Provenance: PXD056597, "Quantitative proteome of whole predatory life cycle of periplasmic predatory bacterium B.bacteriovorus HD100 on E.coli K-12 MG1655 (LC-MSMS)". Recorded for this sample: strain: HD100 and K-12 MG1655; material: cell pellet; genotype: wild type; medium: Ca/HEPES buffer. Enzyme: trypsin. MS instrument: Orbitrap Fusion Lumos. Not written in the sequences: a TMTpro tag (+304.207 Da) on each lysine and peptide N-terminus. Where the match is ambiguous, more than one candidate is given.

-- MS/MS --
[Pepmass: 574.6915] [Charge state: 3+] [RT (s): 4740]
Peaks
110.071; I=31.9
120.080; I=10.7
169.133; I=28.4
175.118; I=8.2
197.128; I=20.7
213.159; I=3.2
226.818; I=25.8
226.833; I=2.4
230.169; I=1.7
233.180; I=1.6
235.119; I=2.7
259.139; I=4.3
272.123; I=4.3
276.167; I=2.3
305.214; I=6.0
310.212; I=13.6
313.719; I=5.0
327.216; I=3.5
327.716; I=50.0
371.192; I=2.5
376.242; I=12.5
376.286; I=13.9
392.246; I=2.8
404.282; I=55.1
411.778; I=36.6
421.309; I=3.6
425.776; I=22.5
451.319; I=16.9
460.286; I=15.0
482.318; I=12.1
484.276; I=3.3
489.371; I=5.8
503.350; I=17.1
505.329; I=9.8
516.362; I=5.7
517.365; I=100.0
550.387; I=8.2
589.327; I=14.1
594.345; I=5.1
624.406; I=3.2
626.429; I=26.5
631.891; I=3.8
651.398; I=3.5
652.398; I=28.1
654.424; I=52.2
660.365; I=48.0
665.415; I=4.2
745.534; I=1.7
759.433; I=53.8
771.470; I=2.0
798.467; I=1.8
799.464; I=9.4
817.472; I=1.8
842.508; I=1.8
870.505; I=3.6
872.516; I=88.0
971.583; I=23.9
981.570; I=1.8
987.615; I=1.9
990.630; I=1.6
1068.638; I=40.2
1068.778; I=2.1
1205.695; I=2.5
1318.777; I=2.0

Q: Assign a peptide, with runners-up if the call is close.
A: VLHPVLVAEALTR (prob. 0.99)

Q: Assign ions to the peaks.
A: 175.118 -> y1 | 276.167 -> y2 | 460.286 -> y4 | 589.327 -> y5 | 660.365 -> y6 | 759.433 -> y7 | 872.516 -> y8 | 971.583 -> y9 | 1068.638 -> y10 | 1205.695 -> y11 | 1318.777 -> y12 | 404.282 -> b1 | 517.365 -> b2 | 654.424 -> b3 | 327.716 -> b3++ | 376.242 -> b4++ | 425.776 -> b5++ | 482.318 -> b6++ | 631.891 -> b9++ | 259.139 -> y2-NH3 | 594.345 -> y11-H2O++ | 376.286 -> a1 | 489.371 -> a2 | 626.429 -> a3 | 169.133 -> int PV-CO | 197.128 -> int PV | 213.159 -> int VL | 235.119 -> int HP | 272.123 -> int AEA | 310.212 -> int PVL | 371.192 -> int VAEA | 110.071 -> imm(H) | 305.214 -> intact tag
Further peaks fit a co-eluting peptide: SIFFASTDVK (3+), giving 451.319 -> y1 | 505.329 -> b2 | 550.387 -> y2 | 652.398 -> b3 | 665.415 -> y3 | 799.464 -> b4 | 870.505 -> b5